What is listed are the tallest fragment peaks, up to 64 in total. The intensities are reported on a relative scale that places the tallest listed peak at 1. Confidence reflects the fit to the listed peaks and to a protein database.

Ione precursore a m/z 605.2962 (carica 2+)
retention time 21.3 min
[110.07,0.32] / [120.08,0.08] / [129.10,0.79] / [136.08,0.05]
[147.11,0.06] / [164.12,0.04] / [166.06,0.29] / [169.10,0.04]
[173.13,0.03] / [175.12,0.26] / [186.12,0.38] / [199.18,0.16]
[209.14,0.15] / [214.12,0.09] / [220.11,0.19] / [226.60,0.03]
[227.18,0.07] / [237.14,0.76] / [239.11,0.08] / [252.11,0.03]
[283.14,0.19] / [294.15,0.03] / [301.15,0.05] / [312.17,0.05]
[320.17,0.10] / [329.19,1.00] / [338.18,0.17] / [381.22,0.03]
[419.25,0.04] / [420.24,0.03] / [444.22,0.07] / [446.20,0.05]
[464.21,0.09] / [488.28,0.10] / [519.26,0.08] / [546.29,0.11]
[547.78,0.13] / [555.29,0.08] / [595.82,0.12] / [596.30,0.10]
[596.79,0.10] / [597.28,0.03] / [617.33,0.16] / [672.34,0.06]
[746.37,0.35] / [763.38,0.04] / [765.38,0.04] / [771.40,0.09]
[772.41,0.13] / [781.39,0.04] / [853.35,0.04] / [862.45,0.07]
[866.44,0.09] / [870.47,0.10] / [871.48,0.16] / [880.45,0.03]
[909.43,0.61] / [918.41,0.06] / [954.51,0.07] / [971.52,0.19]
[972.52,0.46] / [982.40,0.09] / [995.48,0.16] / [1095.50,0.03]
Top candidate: N(+0.98)GKYEEALER (0.99)
Mods: deamidation on N1
Calculated mass: 1208.5673 Da
Precursor mass error: +8.7 ppm
Matched intensity: 22%
Measured neutral mass: 1208.578 Da
Stretches of unproven order: A7-E9
Fragment ions: Imm-Y 136.08, y1 175.12, b3-H2O 283.14, b3 301.15, b4-H2O 446.20, b4 464.21, y4 488.28, y8(2+) 519.26, y9(2+) 547.78, y5 617.33, y6 746.37, y7 909.43

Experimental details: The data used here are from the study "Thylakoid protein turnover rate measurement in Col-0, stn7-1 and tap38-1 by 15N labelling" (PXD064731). The sample originates from Arabidopsis thaliana. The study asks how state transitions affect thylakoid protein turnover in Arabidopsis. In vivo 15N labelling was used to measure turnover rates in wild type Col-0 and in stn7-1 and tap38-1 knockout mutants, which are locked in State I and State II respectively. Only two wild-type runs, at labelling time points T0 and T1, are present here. Thylakoid proteins reduced (TCEP), alkylated (iodoacetamide), trypsin in-solution digest, C18 desalting; nano-LC (Ultimate 3000, PepMap C18) on Orbitrap Exploris 240 with a long acetonitrile gradient; 15N metabolic labelling for turnover. Sample conditions: strain: Col-0; genotype: wild type; treatment: 15N metabolic labelling. The proteins were cleaved with trypsin. Fragmentation was carried out by HCD, with Orbitrap Exploris 240 as the instrument.